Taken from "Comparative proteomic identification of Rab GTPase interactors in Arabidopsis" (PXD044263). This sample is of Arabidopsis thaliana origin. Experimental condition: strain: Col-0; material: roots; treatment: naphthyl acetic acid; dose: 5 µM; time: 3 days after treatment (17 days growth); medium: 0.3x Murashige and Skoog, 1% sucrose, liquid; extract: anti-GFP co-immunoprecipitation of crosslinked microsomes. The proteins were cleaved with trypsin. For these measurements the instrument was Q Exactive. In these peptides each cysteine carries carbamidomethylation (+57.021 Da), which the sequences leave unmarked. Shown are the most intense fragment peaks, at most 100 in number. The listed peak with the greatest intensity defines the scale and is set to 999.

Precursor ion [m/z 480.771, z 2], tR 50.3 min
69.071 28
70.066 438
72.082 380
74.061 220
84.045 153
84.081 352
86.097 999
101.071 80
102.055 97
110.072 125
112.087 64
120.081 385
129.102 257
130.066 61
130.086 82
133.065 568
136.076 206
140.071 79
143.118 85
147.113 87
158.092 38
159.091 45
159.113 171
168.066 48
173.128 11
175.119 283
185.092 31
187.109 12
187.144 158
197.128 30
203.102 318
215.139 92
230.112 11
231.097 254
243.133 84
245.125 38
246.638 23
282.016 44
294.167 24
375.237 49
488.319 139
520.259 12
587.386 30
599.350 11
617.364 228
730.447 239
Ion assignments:
- 175.119: y1 +R
- 375.237: y3 +LS
- 488.319: y4 +L
- 617.364: y5 +E
- 730.447: y6 +I
- 231.097: b2 +TE
- 158.092: y1-17
- 245.125: y2-17
- 599.350: y5-18
- 74.061: a1
- 203.102: a2
- 84.045: immonium E-18
- 86.097: immonium L/I
- 102.055: immonium E
- 112.087: immonium R-17
Likeliest peptide: TEIELLSR - high, 99%
Elemental formula: C41H73N11O15
Calculated mass: 959.5288 Da
Matched intensity: 44%
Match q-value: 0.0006
Neutral mass: 959.527 Da
Order not shown by the fragments: T1-E2, L6-S7